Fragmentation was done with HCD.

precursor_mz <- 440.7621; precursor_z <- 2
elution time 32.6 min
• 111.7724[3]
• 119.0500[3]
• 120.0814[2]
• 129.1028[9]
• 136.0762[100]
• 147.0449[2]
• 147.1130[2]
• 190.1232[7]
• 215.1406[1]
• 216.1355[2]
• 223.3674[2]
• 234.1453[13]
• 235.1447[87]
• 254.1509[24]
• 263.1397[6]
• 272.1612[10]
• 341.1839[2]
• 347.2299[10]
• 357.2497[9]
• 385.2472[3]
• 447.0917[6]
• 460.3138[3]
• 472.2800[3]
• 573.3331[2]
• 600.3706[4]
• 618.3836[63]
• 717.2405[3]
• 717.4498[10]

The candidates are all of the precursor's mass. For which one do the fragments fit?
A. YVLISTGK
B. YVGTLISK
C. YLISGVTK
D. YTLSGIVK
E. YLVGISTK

Best fit: B

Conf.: confident
Peak annotations: 147.1130: y1 | 234.1453: y2 | 347.2299: y3 | 460.3138: y4 | 618.3836: y6 | 717.4498: y7 | 263.1397: b2 | 129.1028: y1-H2O | 216.1355: y2-H2O | 600.3706: y6-H2O | 235.1447: a2 | 215.1406: internal TL | 254.1509: internal GTL-H2O | 272.1612: internal GTL | 385.2472: internal GTLI | 136.0762: imm Y